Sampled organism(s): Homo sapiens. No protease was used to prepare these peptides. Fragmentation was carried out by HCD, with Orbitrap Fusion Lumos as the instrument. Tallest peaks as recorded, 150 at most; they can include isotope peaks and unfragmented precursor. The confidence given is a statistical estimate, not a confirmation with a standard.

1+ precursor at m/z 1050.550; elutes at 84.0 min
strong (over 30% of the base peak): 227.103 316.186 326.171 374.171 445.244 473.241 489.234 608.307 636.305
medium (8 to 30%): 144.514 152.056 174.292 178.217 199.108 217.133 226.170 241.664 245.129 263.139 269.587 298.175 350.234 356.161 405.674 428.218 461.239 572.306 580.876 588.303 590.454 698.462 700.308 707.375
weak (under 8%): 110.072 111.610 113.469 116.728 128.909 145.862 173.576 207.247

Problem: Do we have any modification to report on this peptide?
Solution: Modifications to report: none.

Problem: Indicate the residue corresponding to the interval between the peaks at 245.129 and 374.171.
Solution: The gap amounts to 129.042; the matching residue is glutamate (E) at residue mass 129.043.

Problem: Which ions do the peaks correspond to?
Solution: 217.133 -> a(2), 245.129 -> b(2), 298.175 -> y(3)-H2O, 316.186 -> y(3), 326.171 -> int. PEV, 374.171 -> b(3), 445.244 -> a(4), 461.239 -> int. YVPT, 473.241 -> b(4), 489.234 -> int. PEVY, 588.303 -> int. PEVYV, 608.307 -> a(5), 636.305 -> b(5)

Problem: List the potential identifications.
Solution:
  FPEVYVPTV (prob. 0.99)

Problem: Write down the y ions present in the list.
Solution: y3.

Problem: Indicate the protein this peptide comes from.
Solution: Transforming protein RhoA (RHOA, P61586), residues 30 to 38; the same sequence is also encoded elsewhere (other genes: 2).

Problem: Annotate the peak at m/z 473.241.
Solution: You are looking at b(4) at m/z 473.241, which corresponds to the first 4 residues (FPEV), charge 1+.

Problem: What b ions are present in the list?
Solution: b2, b3, b4 and b5.